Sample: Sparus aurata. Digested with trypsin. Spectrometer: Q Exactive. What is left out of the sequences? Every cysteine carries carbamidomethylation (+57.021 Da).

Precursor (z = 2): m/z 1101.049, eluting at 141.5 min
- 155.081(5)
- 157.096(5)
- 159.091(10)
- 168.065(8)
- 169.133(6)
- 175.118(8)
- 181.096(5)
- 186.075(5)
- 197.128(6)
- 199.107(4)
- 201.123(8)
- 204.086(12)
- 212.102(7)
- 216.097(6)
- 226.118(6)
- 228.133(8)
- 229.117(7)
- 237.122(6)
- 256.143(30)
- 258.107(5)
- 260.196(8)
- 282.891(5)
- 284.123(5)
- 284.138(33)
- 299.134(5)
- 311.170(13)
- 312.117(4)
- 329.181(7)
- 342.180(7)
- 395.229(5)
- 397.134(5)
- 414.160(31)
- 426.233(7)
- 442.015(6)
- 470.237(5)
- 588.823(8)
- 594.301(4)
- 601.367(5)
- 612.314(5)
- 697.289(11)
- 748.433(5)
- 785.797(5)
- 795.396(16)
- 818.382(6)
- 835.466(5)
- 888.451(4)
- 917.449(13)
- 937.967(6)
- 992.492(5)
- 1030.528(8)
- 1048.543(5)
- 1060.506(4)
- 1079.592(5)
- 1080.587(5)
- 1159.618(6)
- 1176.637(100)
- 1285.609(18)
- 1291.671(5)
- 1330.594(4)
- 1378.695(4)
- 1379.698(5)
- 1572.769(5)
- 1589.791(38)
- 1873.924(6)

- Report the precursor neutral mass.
  The expression (m/z − 1.00728) × 2 evaluates to 2200.083 Da.

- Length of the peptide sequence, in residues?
  The peptide is 19 residues long.

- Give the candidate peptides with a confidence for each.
  LSQPWPNSDPPFSFQNVIK, 0.90

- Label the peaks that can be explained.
  159.091	W immonium
201.123	b2
212.102	internal-PN
216.097	internal-SQ
226.118	internal-QP
256.143	internal-PW-CO
260.196	y2
284.138	internal-PW
299.134	internal-PNS
311.170	b3-H2O
329.181	b3
342.180	internal-PPF
414.160	internal-PNSD
426.233	b4
588.823	y10^2
594.301	b5-H2O
601.367	y5
612.314	b5
697.289	internal-PWPNSD
748.433	y6
795.396	y14^2
835.466	y7
1079.592	y9
1080.587	y9 13C
1159.618	y10-NH3
1176.637	y10
1291.671	y11
1378.695	y12
1379.698	y12 13C
1572.769	y14-NH3
1589.791	y14

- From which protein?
  Integrin beta (ITGB4, A0A671XA95), residues 182 to 200.